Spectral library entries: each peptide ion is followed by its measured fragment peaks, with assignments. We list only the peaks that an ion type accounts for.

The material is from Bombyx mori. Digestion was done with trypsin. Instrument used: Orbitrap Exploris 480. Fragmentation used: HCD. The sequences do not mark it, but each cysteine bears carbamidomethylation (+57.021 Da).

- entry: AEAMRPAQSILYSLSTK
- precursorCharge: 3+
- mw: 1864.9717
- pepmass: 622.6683
173.093   100% = a2
173.130   17% = internal SI-CO
201.089   67% = b2
201.124   25% = internal SI
248.162   25% = y2
335.195   33% = y3
448.280   12% = y4
535.313   30% = y5
698.380   32% = y6
811.458   33% = y7
925.429   18% = b9-NH3
942.455   17% = b9
Confidence in the match: near certain, 99%

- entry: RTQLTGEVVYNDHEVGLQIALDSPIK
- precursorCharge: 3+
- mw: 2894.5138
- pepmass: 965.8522
357.252   45% = y3
444.284   65% = y4
559.317   20% = y5
757.380   38% = b13++
786.418   25% = b7
813.386   19% = b14-NH3++
821.901   100% = b14++
856.518   20% = y8
871.437   41% = b15++
885.486   36% = b8
899.947   35% = b16++
956.499   38% = b17++
984.562   64% = b9
1020.521   44% = b18++
1112.584   20% = b20++
1147.623   18% = b10
1154.687   71% = y11
1226.635   23% = b22++
1253.756   59% = y12
1261.655   23% = b11
1376.690   68% = b12
1382.800   35% = y13
Confidence in the match: near certain, 99%

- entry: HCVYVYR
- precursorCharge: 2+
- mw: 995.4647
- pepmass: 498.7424
110.072   100% = imm. H
112.088   2% = imm. R-NH3
136.077   16% = imm. Y
158.093   3% = y1-NH3
175.120   16% = y1
232.113   4% = internal CV-CO
235.146   4% = internal VY-CO
260.107   6% = internal CV
263.141   3% = internal VY
270.103   3% = a2
298.099   14% = b2
321.158   6% = y2-NH3
338.183   3% = y2
379.157   3% = b3-H2O
397.167   3% = b3
423.172   7% = internal CVY
437.256   3% = y3
600.318   13% = y4
699.387   26% = y5
859.418   45% = y6
Confidence in the match: near certain, 99%